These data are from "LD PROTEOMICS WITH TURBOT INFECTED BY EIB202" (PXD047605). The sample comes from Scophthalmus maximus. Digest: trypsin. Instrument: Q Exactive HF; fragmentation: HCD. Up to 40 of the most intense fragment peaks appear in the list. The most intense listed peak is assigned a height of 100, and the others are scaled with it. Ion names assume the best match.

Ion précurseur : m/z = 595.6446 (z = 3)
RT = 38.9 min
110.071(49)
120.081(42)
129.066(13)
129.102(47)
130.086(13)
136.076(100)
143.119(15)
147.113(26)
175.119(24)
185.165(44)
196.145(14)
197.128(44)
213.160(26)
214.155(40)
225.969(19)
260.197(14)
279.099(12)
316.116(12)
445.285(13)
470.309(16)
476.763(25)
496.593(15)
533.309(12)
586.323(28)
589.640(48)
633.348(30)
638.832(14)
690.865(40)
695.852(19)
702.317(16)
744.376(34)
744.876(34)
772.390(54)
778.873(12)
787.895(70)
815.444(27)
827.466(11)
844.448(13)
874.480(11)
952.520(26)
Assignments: 147.113 [y1 +K], 260.197 [y2 +I], 445.285 [y4 +GQ], 952.520 [y8], 476.763 [y8++], 533.309 [y9++ +I], 633.348 [y11++ +AE], 690.865 [y12++ +D], 772.390 [y13++ +Y], 129.102 [y1-H2O], 130.086 [y1-NH3], 702.317 [b6-H2O], 214.155 [a2], 589.640 [precursor-H2O+++], 279.099 [int YD], 316.116 [int DAE], 110.071 [Imm-H], 136.076 [Imm-Y]
Possible identities: {"QIYDAEIHELQGQIK": "99%"}
Modified residues: none
Elemental formula: C79H125N21O26
Calculated mass: 1783.9105 Da
Mass error: +0.8 ppm
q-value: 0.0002
Measured neutral mass: 1783.912 Da